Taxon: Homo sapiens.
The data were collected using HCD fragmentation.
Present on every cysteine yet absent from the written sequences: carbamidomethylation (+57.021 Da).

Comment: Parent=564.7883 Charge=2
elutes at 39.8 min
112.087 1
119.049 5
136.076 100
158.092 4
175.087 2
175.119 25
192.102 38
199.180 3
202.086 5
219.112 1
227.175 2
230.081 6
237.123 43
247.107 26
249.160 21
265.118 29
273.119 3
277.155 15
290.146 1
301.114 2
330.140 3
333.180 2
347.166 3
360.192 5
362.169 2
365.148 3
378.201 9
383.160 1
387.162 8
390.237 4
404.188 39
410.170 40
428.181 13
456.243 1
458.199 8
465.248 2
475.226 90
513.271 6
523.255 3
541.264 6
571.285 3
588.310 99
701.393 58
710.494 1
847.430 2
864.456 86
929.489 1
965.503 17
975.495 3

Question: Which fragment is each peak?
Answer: 175.119 = y1 +R | 290.146 = y2 +D | 347.166 = y3 +G | 404.188 = y4 +G | 475.226 = y5 +A | 588.310 = y6 +I | 701.393 = y7 +L | 864.456 = y8 +Y | 965.503 = y9 +T | 265.118 = b2 +YT | 428.181 = b3 +Y | 541.264 = b4 +L | 158.092 = y1-NH3 | 273.119 = y2-NH3 | 330.140 = y3-NH3 | 387.162 = y4-NH3 | 458.199 = y5-NH3 | 571.285 = y6-NH3 | 847.430 = y8-NH3 | 247.107 = b2-H2O | 410.170 = b3-H2O | 523.255 = b4-H2O | 237.123 = a2 | 513.271 = a4 | 199.180 = int(LI-CO) | 227.175 = int(LI) | 249.160 = int(YL-CO) | 277.155 = int(YL) | 301.114 = int(AGGD) | 360.192 = int(TYL-H2O) | 378.201 = int(TYL) | 390.237 = int(YLI) | 112.087 = imm. R-NH3 | 136.076 = imm. Y

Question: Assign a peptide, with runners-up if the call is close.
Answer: YTYLIAGGDR [high, 99%]

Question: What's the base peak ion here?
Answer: The signal at m/z 136.076 corresponds to imm. Y, namely the immonium ion of tyrosine.

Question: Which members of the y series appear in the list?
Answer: y1, y2, y3, y4, y5, y6, y7, y8 and y9.